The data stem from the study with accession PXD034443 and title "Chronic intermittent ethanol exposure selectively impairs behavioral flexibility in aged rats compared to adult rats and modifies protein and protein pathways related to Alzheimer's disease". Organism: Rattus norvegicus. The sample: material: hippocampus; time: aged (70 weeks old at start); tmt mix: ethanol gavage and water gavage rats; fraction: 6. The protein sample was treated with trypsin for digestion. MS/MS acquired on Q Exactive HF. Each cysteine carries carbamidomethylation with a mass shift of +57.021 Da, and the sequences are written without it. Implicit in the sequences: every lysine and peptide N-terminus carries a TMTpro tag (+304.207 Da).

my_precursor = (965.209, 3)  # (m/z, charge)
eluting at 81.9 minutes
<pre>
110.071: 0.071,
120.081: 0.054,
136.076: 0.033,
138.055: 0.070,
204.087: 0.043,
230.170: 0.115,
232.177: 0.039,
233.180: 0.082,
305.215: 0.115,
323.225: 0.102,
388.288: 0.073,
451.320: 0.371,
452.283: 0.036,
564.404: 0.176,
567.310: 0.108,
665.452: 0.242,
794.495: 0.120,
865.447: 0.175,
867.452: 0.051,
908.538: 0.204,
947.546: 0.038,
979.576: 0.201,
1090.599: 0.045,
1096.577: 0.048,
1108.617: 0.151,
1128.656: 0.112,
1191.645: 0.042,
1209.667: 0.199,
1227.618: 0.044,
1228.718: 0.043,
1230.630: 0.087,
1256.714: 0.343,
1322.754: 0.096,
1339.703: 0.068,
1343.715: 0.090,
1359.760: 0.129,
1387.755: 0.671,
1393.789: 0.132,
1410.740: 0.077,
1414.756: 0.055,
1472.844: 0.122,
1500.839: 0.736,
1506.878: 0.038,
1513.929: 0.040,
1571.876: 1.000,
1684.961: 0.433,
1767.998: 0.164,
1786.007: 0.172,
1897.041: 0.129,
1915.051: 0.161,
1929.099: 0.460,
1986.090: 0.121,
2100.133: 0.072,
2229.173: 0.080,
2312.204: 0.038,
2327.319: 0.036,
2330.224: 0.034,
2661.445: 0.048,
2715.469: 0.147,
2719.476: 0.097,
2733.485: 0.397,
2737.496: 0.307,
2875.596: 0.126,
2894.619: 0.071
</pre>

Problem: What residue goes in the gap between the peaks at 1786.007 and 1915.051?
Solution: Gap of 129.044 observed, consistent with residue mass 129.043 for glutamate (E).

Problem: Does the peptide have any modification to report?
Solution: No modification to report.

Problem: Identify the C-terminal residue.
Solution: Residue: lysine (K).

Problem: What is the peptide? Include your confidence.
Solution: FDKEQMIALTEANETLK
Reliability: 99%
Alternatives: -

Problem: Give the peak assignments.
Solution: y1 +K at 451.320, y2 +L at 564.404, y3 +T at 665.452, y4 +E at 794.495, y5 +N at 908.538, y6 +A at 979.576, y7 +E at 1108.617, y8 +T at 1209.667, y9 +L at 1322.754, y10 +A at 1393.789, y11 +I at 1506.878, y15 at 2327.319, b1 +F at 452.283, b2 +D at 567.310, b4 +KE at 1128.656, b5 +Q at 1256.714, b6 +M at 1387.755, b7 +I at 1500.839, b8 +A at 1571.876, b9 +L at 1684.961, b10 +T at 1786.007, b11 +E at 1915.051, b12 +A at 1986.090, b13 +N at 2100.133, b14 +E at 2229.173, b15 +T at 2330.224, y7-H2O at 1090.599, y8-H2O at 1191.645, b10-H2O at 1767.998, b11-H2O at 1897.041, b15-H2O at 2312.204, a5 at 1228.718, a6 at 1359.760, a7 at 1472.844, immonium F at 120.081, intact tag at 305.215